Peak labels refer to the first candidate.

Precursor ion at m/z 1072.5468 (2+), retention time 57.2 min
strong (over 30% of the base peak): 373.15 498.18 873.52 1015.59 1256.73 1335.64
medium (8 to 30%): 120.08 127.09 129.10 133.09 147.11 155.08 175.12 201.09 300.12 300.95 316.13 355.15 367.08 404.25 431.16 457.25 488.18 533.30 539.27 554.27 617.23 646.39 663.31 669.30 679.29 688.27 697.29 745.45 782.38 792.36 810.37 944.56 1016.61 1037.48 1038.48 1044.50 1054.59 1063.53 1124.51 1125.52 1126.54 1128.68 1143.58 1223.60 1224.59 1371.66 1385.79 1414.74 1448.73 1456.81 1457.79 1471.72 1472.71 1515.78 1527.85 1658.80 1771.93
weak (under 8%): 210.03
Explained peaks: 147.11 [y(1) +K] | 404.25 [y(4) +GTV] | 533.30 [y(5) +E] | 646.39 [y(6) +L] | 745.45 [y(7) +V] | 873.52 [y(9) +GA] | 944.56 [y(10) +A] | 1015.59 [y(11) +A] | 1128.68 [y(12) +I] | 1256.73 [y(13) +Q] | 1385.79 [y(14) +E] | 1456.81 [y(15) +A] | 1527.85 [y(16) +A] | 1771.93 [y(18) +DE] | 155.08 [b(2) +GP] | 373.15 [b(3) +W[Dioxidation]] | 488.18 [b(4) +D] | 617.23 [b(5) +E] | 688.27 [b(6) +A] | 129.10 [y(1)-H2O] | 355.15 [b(3)-H2O] | 127.09 [a(2)] | 1063.53 [precursor-H2O(2+)] | 431.16 [int PW[Dioxidation]D]
Peptide call: GPW[Dioxidation]DEAAEQIAAGAVLEGTVK
Estimated confidence: very likely, 90%
Not ruled out: none
Mods: dioxidation on W3; Calculated mass: 2143.0433 Da; Precursor error: +16.7 ppm; Intensity explained: 41%; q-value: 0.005; Organism: Leuconostoc gelidum

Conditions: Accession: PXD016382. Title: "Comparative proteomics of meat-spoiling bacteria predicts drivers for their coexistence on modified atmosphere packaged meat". Digestion was done with trypsin. Instrument and fragmentation method: Q Exactive HF-X, HCD.